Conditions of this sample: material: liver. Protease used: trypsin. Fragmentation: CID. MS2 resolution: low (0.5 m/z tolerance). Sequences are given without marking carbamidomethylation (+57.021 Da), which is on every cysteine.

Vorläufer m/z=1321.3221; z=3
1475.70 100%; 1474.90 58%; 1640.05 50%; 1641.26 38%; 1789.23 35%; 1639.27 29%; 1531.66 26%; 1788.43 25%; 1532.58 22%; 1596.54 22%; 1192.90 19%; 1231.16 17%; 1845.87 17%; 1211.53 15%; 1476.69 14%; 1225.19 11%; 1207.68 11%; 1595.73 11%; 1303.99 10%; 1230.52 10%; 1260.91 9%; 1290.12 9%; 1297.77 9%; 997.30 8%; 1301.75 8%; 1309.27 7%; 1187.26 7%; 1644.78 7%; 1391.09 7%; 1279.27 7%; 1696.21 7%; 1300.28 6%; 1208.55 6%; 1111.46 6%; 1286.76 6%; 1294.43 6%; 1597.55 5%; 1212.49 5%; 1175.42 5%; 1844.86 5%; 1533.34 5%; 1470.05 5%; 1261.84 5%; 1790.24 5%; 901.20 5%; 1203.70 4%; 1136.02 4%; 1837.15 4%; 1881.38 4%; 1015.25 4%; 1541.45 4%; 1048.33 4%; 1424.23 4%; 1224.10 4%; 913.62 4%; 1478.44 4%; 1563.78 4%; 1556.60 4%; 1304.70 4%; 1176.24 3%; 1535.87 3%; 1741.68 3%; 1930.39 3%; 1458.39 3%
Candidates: {"LCNPSLSELPAFLVAEGGLNSGFMIAHCTAAALVSESK": 0.90}
Formula: C173H277N45O55S3; Mass error: +0.5 ppm; Explained intensity: 22%; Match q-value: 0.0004; Observed mass: 3960.944 Da
Peak annotations: 1111.46 b10 | 1211.53 y24(2+) | 1230.52 y36(3+) | 1260.91 y25(2+) | 1474.90 y29(2+) | 1531.66 y30(2+) | 1595.73 y31(2+) or b15-NH3 | 1639.27 y32(2+) | 1844.86 y36(2+)